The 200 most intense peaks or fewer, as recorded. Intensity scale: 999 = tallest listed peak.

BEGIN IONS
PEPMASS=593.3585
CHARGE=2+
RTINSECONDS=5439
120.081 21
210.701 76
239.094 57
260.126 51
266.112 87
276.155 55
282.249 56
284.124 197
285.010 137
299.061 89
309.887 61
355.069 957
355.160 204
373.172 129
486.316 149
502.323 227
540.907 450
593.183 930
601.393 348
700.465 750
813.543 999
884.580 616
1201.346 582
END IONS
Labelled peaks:
- 276.155: y2+ +EK
- 502.323: y4+ +IL
- 601.393: y5+ +V
- 700.465: y6+ +V
- 813.543: y7+ +I
- 884.580: y8+ +A
- 373.172: b4+
- 284.124: b3-H2O+
- 355.160: b4-H2O+
- 260.126: internal-STA
Peptide call: [Acetyl]-ASTAIVVILEK
Match confidence: 0.99
Alternative assignments: none in contention
Modified residues: acetylation on the N-terminus; Chemical formula: C54H96N12O17; Theoretical neutral mass: 1184.7016 Da; Mass error: +0.7 ppm; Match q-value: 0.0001; Organism: Chlamydomonas reinhardtii; Neutral mass: 1184.702 Da; Order not fixed by the main ion series: A1-T3, E10-K11

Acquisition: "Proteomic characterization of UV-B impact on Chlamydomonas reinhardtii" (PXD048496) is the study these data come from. Sample origin: Chlamydomonas reinhardtii. Experimental condition: material: cells, membrane-enriched pellet; treatment: UV-B; time: 16 h; medium: High Salt Medium. The protease used was trypsin. Measurements were performed with Q Exactive HF as the instrument.